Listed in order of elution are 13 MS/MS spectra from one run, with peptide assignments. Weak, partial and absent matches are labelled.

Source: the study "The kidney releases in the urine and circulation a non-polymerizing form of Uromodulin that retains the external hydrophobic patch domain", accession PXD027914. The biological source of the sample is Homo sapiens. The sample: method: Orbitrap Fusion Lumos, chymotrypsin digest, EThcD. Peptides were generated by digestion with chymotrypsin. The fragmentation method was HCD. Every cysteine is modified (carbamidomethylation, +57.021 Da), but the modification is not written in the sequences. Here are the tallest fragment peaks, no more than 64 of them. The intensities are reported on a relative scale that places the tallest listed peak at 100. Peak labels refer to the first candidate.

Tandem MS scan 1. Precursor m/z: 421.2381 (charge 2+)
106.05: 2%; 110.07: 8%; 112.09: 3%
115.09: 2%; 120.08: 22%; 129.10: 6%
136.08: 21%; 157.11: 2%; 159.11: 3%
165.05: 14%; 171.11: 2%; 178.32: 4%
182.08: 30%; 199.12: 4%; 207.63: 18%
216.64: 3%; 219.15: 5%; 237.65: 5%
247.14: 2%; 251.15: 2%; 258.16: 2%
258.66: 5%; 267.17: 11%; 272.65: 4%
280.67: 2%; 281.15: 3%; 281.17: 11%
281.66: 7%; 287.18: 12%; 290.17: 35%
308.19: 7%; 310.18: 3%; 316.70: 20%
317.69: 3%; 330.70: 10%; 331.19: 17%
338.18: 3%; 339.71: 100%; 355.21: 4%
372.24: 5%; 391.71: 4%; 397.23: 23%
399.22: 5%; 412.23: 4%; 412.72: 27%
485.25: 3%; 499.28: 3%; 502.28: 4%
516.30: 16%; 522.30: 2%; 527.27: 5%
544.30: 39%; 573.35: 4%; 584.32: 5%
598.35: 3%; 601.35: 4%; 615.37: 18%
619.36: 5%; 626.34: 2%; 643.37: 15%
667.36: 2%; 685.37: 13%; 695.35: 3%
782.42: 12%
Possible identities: no confident match

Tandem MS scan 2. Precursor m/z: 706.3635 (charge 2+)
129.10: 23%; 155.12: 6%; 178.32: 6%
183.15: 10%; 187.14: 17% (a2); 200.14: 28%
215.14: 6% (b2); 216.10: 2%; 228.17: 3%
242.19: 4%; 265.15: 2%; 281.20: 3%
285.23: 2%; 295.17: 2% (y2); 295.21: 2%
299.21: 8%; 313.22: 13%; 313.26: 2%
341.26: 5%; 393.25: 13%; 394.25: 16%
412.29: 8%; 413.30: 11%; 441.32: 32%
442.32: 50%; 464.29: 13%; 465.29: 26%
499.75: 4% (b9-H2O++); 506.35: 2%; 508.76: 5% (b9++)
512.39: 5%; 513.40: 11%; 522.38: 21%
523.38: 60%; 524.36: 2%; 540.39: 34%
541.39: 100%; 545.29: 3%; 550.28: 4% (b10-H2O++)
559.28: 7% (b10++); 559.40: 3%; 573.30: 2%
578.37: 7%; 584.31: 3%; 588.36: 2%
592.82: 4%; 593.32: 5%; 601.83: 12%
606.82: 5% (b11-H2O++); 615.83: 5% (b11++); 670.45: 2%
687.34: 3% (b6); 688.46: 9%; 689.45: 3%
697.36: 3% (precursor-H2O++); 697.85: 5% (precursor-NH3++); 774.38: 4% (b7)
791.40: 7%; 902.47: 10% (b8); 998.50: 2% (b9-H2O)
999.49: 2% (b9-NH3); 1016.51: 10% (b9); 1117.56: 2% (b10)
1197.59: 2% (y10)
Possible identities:
1) TISRNDSKNTLY (50%)
2) TISRDNSKNTLY (35%)

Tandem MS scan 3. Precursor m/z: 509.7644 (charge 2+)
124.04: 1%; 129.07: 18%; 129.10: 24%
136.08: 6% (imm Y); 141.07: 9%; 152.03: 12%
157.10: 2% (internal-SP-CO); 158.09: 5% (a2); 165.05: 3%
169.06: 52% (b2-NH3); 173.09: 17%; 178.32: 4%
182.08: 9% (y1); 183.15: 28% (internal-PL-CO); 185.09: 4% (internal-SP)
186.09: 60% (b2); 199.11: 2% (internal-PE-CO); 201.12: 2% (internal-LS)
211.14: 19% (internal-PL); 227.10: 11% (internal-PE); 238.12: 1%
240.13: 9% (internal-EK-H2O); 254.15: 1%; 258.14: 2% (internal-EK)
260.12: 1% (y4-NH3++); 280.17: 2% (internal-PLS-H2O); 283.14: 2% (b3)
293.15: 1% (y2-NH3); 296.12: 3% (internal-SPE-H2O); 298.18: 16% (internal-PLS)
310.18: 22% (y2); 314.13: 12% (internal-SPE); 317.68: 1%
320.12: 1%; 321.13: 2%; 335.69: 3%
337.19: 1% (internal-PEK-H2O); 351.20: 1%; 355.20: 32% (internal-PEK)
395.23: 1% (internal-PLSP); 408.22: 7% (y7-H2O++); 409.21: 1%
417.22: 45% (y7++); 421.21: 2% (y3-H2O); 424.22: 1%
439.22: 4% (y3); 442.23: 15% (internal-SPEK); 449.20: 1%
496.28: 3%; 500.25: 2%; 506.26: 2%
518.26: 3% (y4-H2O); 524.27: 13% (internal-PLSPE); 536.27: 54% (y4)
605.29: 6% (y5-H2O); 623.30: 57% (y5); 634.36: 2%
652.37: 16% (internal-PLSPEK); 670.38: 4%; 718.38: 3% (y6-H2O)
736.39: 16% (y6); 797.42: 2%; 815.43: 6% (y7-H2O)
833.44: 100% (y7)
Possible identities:
1) GQPLSPEKY (99%)
Protein's organism: Homo sapiens

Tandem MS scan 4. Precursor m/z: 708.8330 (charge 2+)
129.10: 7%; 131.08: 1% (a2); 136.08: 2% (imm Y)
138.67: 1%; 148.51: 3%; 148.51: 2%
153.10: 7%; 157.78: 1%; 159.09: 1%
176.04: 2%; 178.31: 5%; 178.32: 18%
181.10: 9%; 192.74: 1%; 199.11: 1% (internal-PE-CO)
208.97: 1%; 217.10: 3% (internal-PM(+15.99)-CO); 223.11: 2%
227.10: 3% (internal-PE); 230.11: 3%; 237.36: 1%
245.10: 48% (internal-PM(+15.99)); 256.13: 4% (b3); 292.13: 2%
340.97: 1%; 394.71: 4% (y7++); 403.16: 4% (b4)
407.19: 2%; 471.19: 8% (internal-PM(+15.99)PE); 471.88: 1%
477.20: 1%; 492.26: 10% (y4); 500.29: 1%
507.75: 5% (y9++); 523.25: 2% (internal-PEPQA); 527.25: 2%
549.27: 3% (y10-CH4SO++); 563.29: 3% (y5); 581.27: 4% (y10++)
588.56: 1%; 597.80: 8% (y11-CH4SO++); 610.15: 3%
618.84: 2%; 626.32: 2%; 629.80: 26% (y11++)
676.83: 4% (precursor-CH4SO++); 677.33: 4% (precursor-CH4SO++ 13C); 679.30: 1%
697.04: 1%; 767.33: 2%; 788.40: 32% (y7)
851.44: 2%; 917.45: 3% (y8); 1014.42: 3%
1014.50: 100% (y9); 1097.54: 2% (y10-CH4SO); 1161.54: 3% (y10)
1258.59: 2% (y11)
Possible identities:
1) SAPM(+15.99)PEPQAPGRY (99%)

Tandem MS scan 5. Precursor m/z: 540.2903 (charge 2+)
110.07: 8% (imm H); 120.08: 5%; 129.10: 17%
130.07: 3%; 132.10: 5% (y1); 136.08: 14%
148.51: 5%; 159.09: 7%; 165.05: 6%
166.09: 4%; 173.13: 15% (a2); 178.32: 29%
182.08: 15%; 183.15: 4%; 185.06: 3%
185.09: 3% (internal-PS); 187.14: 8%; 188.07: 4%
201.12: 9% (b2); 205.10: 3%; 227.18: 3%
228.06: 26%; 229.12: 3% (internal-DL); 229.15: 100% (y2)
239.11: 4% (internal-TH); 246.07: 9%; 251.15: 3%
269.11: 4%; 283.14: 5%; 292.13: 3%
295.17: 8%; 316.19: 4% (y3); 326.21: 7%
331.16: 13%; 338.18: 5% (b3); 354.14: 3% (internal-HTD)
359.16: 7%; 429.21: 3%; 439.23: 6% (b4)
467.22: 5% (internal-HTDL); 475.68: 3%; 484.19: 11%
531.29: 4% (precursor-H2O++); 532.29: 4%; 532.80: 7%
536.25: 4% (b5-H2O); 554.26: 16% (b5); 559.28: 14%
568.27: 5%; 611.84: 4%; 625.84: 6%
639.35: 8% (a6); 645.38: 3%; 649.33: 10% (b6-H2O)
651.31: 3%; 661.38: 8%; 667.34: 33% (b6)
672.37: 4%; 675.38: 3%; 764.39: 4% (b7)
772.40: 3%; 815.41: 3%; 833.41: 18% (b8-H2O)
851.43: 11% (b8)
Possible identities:
1) VTHTDLPSPL (99%)

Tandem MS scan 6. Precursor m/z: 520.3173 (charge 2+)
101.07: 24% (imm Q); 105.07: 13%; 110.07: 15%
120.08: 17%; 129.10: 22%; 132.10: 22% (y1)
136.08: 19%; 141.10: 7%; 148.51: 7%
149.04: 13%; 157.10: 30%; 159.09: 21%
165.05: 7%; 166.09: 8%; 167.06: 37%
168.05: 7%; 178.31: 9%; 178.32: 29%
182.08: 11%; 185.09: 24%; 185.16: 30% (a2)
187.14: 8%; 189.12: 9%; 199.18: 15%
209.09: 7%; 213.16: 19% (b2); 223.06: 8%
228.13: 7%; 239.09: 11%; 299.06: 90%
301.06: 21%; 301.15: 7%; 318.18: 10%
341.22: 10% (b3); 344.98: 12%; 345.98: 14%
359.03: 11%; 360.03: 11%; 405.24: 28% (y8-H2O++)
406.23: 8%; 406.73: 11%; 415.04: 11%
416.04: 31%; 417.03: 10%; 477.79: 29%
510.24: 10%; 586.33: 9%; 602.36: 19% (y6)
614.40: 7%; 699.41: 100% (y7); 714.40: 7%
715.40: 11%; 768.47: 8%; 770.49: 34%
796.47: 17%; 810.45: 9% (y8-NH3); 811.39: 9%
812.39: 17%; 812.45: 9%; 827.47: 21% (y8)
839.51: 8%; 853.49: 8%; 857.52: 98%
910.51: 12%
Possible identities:
1) LVQPGGSLRL (90%)

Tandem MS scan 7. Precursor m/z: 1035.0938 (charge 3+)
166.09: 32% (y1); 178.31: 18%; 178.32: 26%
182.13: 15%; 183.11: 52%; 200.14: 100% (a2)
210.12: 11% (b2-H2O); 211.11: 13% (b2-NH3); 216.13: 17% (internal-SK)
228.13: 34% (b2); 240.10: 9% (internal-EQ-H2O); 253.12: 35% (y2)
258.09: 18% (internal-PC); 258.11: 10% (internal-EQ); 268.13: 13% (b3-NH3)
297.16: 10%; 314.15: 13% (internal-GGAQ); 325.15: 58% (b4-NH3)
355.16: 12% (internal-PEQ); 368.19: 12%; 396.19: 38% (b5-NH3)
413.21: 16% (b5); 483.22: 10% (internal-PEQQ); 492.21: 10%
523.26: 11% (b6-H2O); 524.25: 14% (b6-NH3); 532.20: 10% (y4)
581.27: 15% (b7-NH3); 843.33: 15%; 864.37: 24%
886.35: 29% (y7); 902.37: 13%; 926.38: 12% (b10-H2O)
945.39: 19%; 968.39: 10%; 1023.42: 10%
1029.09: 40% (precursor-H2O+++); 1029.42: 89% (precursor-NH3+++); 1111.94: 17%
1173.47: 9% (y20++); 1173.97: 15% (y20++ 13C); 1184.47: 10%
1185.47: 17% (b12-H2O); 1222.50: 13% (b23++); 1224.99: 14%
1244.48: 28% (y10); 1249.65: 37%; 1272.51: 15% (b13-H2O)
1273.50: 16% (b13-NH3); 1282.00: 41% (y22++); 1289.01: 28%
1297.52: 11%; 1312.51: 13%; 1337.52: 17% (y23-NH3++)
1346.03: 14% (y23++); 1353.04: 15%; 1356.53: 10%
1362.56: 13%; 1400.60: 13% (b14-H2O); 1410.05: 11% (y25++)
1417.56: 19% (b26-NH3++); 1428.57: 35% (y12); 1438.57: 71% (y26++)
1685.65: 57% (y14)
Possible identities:
1) QVGGAQGCGECVSKPCPSPCTPEQQESF and a sodium ion in place of a proton (+21.982 Da), position not fixed by the fragments (40%)
2) anything else (60%)

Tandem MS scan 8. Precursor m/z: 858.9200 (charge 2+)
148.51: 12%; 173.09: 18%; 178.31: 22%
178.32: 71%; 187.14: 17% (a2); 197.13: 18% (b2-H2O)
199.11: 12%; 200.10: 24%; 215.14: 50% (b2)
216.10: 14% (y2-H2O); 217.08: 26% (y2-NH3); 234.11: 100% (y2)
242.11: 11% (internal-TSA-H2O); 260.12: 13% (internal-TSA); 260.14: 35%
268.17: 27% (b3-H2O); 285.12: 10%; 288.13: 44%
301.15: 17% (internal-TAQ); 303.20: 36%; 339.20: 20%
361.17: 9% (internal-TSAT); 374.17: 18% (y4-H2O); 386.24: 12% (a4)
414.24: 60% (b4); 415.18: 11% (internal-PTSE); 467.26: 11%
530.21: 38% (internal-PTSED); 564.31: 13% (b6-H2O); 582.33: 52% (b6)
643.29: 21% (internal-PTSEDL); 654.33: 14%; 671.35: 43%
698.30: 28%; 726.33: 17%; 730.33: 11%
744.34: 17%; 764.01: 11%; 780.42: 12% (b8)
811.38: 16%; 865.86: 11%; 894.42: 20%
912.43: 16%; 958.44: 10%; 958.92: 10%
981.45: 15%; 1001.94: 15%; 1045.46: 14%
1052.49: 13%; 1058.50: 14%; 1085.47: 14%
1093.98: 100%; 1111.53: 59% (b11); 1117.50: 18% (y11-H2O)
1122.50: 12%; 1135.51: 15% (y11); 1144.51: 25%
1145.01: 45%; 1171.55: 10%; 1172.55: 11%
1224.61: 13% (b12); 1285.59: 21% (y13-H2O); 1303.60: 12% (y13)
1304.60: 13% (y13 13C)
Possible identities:
1) LTAQPAPTSEDLTSATN (90%)
Protein's organism: Homo sapiens

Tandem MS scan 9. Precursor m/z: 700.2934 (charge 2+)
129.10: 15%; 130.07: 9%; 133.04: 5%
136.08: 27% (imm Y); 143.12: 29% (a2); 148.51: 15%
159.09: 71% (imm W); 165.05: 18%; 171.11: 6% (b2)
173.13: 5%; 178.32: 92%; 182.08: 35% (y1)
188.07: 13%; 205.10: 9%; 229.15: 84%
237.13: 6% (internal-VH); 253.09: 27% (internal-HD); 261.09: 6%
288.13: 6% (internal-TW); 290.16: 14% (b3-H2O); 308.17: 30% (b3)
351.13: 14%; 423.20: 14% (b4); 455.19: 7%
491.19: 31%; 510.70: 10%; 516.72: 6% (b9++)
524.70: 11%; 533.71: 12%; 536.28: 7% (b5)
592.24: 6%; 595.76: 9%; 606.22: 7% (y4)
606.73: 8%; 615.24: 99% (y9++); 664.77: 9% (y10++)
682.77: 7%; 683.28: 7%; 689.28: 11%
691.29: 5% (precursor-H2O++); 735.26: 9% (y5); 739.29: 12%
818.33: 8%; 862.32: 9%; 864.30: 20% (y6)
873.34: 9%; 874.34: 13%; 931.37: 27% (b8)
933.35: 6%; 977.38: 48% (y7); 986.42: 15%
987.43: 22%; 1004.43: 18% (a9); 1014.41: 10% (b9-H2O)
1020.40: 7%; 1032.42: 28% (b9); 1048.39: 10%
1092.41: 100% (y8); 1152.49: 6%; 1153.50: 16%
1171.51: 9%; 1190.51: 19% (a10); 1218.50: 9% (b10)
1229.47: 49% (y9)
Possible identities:
1) AVHDLEEDTWY plus a sodium ion in place of a proton (+21.982 Da), site not determined (90%)

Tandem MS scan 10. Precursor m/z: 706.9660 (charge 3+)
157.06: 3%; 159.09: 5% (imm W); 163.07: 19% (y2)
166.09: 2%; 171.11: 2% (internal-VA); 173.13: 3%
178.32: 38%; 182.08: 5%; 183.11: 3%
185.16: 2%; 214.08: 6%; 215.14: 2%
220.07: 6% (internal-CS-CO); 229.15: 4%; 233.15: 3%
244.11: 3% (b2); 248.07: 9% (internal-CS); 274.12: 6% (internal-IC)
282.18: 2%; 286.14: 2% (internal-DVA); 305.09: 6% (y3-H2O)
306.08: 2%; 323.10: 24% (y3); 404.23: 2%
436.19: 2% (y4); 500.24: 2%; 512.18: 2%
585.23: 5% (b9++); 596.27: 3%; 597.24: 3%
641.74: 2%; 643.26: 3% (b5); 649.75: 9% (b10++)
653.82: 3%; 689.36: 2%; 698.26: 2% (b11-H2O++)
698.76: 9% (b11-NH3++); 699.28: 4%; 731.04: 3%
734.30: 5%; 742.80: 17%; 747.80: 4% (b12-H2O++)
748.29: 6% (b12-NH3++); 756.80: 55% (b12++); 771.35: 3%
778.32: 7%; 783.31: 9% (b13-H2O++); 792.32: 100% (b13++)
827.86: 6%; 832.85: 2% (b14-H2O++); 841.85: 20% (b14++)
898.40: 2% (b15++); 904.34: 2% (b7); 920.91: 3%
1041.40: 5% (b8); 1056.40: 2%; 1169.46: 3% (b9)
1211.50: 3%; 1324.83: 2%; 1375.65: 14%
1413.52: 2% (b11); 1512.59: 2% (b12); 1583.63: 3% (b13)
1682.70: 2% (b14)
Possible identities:
1) WGFHDCTHQEDVAVICSG via the M+1 peak (99%)
Protein's organism: Homo sapiens

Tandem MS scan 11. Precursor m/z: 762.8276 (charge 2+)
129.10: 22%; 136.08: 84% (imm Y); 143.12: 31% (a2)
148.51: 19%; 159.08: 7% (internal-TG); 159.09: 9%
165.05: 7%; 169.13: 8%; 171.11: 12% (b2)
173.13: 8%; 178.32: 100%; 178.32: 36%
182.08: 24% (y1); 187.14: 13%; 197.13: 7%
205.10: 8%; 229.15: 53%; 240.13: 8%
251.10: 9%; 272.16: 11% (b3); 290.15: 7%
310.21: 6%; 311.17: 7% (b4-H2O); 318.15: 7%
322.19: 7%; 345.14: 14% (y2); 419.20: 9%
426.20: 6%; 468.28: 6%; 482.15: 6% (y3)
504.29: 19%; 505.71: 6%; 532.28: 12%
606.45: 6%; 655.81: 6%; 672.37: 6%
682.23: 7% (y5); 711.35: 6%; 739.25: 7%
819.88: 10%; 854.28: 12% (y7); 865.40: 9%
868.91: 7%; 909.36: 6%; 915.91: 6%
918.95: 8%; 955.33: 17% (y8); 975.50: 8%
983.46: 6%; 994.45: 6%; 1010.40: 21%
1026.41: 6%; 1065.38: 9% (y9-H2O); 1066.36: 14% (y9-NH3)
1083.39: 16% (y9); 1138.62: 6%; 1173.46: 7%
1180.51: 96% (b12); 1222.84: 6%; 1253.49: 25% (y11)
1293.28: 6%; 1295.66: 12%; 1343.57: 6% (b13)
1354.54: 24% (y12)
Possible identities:
1) GITGLQTGDEADYY + a sodium ion in place of a proton (+21.982 Da) (site open) (90%)
Protein's organism: Homo sapiens

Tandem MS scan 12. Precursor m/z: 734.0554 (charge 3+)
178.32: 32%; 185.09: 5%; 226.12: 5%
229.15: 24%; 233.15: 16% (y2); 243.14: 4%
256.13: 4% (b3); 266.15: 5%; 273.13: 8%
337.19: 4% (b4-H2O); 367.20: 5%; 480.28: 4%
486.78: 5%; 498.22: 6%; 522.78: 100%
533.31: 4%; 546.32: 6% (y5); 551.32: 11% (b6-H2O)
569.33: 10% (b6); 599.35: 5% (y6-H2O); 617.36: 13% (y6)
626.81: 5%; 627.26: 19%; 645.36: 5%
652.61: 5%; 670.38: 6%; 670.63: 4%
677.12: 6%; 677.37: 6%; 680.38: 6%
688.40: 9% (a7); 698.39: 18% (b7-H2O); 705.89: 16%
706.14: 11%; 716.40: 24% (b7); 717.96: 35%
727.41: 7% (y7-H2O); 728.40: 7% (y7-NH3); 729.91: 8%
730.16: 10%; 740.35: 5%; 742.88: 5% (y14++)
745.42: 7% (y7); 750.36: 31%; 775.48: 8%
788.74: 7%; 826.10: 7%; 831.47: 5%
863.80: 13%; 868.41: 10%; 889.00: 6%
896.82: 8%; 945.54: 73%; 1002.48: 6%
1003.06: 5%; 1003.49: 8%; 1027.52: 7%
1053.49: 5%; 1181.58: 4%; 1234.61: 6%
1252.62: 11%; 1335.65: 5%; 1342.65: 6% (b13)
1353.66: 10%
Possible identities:
1) APSVTLFPPSSEELQANKATL (90%)

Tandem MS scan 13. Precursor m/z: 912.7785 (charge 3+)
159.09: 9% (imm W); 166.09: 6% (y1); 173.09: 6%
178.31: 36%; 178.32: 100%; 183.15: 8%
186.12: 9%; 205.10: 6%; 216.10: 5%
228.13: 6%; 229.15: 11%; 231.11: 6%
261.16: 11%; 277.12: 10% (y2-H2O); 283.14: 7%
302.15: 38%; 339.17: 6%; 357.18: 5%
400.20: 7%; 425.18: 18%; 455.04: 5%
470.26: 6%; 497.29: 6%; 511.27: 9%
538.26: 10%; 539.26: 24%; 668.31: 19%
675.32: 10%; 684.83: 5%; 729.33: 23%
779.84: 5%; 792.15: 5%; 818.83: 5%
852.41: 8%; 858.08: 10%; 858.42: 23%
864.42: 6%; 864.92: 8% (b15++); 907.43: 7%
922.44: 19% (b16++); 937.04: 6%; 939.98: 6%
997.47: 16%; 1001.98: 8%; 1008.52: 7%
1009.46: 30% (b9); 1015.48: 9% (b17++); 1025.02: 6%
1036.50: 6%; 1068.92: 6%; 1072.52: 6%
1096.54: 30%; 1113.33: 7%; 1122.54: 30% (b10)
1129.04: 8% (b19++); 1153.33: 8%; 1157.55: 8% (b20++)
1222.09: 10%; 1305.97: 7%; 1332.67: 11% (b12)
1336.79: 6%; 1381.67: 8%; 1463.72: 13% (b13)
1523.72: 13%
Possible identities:
1) N(+0.98)STFRSVSELPIMHQDWLNGKEF (75%)
2) anything else (25%)